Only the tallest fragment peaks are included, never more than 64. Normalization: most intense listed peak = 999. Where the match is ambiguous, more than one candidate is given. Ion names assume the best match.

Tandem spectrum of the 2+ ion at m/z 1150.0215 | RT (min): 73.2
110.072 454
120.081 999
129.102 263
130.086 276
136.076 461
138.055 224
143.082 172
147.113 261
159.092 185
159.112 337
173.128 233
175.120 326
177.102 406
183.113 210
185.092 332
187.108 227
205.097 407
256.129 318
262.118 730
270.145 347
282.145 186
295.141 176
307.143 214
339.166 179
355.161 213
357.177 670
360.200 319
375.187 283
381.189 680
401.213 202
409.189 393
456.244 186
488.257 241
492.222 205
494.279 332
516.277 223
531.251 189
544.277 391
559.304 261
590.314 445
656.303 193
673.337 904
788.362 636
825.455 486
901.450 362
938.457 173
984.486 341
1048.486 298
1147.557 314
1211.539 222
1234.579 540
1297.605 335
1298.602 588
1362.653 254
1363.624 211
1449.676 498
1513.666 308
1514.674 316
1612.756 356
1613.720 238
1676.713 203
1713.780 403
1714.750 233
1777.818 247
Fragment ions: 175.120 y1 +R, 360.200 y3 +NA, 488.257 y4 +Q, 559.304 y5 +A, 673.337 y6 +N, 788.362 y7 +D, 901.450 y8 +I, 1048.486 y9 +M(+15.99), 1211.539 y10 +Y, 1513.666 y13 +SQS, 1676.713 y14 +Y, 205.097 b2 +GF, 262.118 b3 +G, 409.189 b4 +F, 656.303 y6-17, 984.486 y9-64, 1147.557 y10-64, 1234.579 y11-64, 1449.676 y13-64, 1713.780 y15-64, 177.102 a2, 381.189 a4, 120.081 imm. F, 136.076 imm. Y, 1514.674 y13 13C
Likeliest peptide: GFGFITYSQSYM(+15.99)IDNAQNAR, 0.99
Modifications: oxidation on M12; Chemical formula: C101H147N27O33S; Calculated monoisotopic mass: 2298.0375 Da; Precursor error: -3.9 ppm; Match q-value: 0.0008; Protein: Heterogeneous nuclear ribonucleoprotein 87F (Hrb87F, P48810); Location: 66-85; Organism: Drosophila melanogaster; Neutral mass: 2298.028 Da

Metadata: The sample originates from Drosophila melanogaster. The enzyme used for digestion was trypsin. Run on Q Exactive, fragmented with HCD.